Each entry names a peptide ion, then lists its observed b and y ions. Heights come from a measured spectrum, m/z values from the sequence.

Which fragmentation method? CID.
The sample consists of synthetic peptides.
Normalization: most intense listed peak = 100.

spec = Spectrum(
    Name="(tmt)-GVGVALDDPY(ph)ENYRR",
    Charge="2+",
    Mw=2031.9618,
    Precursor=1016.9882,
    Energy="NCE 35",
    data={
    386.260: (3, "b2"),
    443.282: (4, "b3"),
    542.350: (8, "b4"),
    608.326: (3, "y4"),
    613.387: (7, "b5"),
    726.471: (5, "b6"),
    824.362: (1, "y13^2+"),
    841.498: (50, "b7"),
    929.932: (2, "b14^2+"),
    956.525: (100, "b8"),
    980.399: (14, "y6"),
    1077.451: (76, "y7"),
    1192.478: (24, "y8"),
    1307.505: (2, "y9"),
    1420.589: (1, "y10"),
    1425.650: (2, "b11"),
    1491.626: (2, "y11")
}
)

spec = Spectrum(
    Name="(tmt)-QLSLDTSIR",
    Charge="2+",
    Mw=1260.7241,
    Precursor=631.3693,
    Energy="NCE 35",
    data={
    288.203: (2, "y2"),
    358.229: (15, "b1"),
    375.235: (1, "y3"),
    471.313: (9, "b2"),
    476.283: (94, "y4"),
    558.345: (8, "b3"),
    591.310: (3, "y5"),
    671.429: (6, "b4"),
    704.394: (3, "y6"),
    786.456: (100, "b5"),
    791.426: (12, "y7"),
    887.504: (5, "b6"),
    904.510: (17, "y8"),
    974.536: (10, "b7"),
    1087.620: (4, "b8")
}
)

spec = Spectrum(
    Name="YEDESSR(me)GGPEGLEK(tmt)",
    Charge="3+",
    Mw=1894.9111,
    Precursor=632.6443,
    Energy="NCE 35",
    data={
    293.113: (6, "b2"),
    376.276: (11, "y1"),
    408.140: (3, "b3"),
    451.263: (7, "y6^2+"),
    469.696: (1, "b8^2+"),
    479.774: (2, "y7^2+"),
    498.207: (2, "b9^2+"),
    505.318: (28, "y2"),
    508.285: (3, "y8^2+"),
    537.183: (4, "b4"),
    546.733: (3, "b10^2+"),
    593.343: (11, "y9^2+"),
    611.255: (100, "b11^2+"),
    618.402: (12, "y3"),
    624.215: (5, "b5"),
    639.765: (2, "b12^2+"),
    675.424: (12, "y4"),
    680.375: (17, "y11^2+"),
    696.307: (16, "b13^2+"),
    744.896: (7, "y12^2+"),
    760.829: (6, "b14^2+"),
    802.410: (62, "y13^2+"),
    804.466: (3, "y5"),
    866.931: (6, "y14^2+"),
    881.364: (3, "b7"),
    938.385: (1, "b8"),
    995.406: (5, "b9")
}
)

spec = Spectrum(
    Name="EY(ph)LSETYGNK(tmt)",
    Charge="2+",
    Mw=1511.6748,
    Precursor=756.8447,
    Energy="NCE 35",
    data={
    373.080: (9, "b2"),
    376.276: (28, "y1"),
    406.229: (1, "y5^2+"),
    470.750: (1, "y6^2+"),
    486.164: (12, "b3"),
    490.319: (15, "y2"),
    514.267: (3, "y7^2+"),
    547.340: (100, "y3"),
    570.809: (5, "y8^2+"),
    573.196: (6, "b4"),
    692.323: (12, "y9^2+"),
    702.238: (22, "b5"),
    710.403: (67, "y4"),
    803.286: (10, "b6"),
    811.451: (64, "y5"),
    940.494: (19, "y6"),
    966.349: (11, "b7"),
    1023.371: (4, "b8"),
    1027.526: (29, "y7"),
    1137.414: (9, "b9"),
    1140.610: (12, "y8")
}
)

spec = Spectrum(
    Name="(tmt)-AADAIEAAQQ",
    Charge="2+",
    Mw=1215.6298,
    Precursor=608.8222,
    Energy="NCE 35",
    data={
    275.135: (29, "y2"),
    346.172: (12, "y3"),
    372.244: (2, "b2"),
    417.209: (15, "y4"),
    546.252: (24, "y5"),
    558.308: (6, "b4"),
    659.336: (3, "y6"),
    671.393: (41, "b5"),
    800.435: (50, "b6"),
    871.472: (52, "b7"),
    942.509: (100, "b8"),
    1070.568: (79, "b9")
}
)

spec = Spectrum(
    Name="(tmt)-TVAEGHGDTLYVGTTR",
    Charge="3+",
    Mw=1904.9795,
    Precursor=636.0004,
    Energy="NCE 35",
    data={
    331.218: (3, "b1"),
    377.214: (3, "y3"),
    412.727: (45, "b6^2+"),
    430.286: (11, "b2"),
    434.236: (36, "y4"),
    441.238: (27, "b7^2+"),
    498.751: (58, "b8^2+"),
    501.323: (18, "b3"),
    513.267: (1, "y9^2+"),
    533.304: (38, "y5"),
    541.777: (6, "y10^2+"),
    549.275: (49, "b9^2+"),
    605.817: (44, "b10^2+"),
    610.307: (23, "y11^2+"),
    687.387: (100, "b5"),
    696.367: (76, "y6"),
    703.339: (2, "y13^2+"),
    736.883: (18, "b12^2+"),
    738.857: (1, "y14^2+"),
    765.393: (6, "b13^2+"),
    788.392: (1, "y15^2+"),
    809.452: (33, "y7"),
    824.446: (4, "b6"),
    866.441: (3, "b15^2+"),
    881.468: (1, "b7"),
    910.499: (35, "y8"),
    996.495: (1, "b8"),
    1025.526: (17, "y9"),
    1082.548: (51, "y10")
}
)

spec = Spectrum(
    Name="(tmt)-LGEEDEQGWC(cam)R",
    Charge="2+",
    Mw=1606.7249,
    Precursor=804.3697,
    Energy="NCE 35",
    data={
    335.150: (2, "y2"),
    343.254: (10, "b1"),
    400.276: (4, "b2"),
    521.229: (3, "y3"),
    529.318: (17, "b3"),
    578.250: (8, "y4"),
    658.361: (16, "b4"),
    706.309: (26, "y5"),
    773.388: (100, "b5"),
    835.352: (77, "y6"),
    902.430: (26, "b6"),
    950.378: (15, "y7"),
    1030.489: (16, "b7"),
    1079.421: (14, "y8"),
    1087.510: (17, "b8"),
    1208.464: (4, "y9"),
    1265.485: (26, "y10"),
    1273.590: (10, "b9"),
    1433.620: (7, "b10")
}
)

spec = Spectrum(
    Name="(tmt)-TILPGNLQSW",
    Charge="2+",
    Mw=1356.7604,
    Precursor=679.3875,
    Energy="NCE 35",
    data={
    205.097: (3, "y1"),
    292.129: (15, "y2"),
    331.218: (2, "b1"),
    420.188: (5, "y3"),
    444.302: (13, "b2"),
    533.272: (8, "y4"),
    557.386: (100, "b3"),
    647.315: (7, "y5"),
    654.439: (4, "b4"),
    704.336: (1, "y6"),
    711.460: (1, "b5"),
    801.389: (84, "y7"),
    825.503: (7, "b6"),
    914.473: (14, "y8"),
    938.587: (15, "b7"),
    1066.646: (26, "b8"),
    1153.678: (6, "b9")
}
)

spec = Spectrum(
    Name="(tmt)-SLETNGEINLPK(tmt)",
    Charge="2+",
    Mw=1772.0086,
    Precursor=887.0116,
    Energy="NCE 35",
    data={
    317.202: (6, "b1"),
    376.276: (13, "y1"),
    430.286: (8, "b2"),
    471.795: (1, "y6^2+"),
    473.328: (100, "y2"),
    559.329: (24, "b3"),
    586.413: (12, "y3"),
    660.377: (10, "b4"),
    700.456: (23, "y4"),
    774.419: (14, "b5"),
    813.540: (22, "y5"),
    831.441: (7, "b6"),
    942.582: (5, "y6"),
    960.484: (35, "b7"),
    999.604: (12, "y7"),
    1073.568: (23, "b8"),
    1113.646: (9, "y8"),
    1187.611: (39, "b9"),
    1214.694: (18, "y9"),
    1300.695: (68, "b10"),
    1343.737: (8, "y10"),
    1397.747: (2, "b11"),
    1456.821: (5, "y11")
}
)

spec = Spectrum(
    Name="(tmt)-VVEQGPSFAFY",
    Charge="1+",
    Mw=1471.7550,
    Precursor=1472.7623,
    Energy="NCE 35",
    data={
    428.307: (4, "b2"),
    557.350: (20, "b3"),
    685.408: (37, "b4"),
    731.340: (3, "y6"),
    742.430: (32, "b5"),
    788.361: (3, "y7"),
    839.482: (3, "b6"),
    916.420: (4, "y8"),
    926.514: (18, "b7"),
    1045.463: (28, "y9"),
    1073.583: (51, "b8"),
    1144.620: (98, "b9"),
    1291.688: (100, "b10")
}
)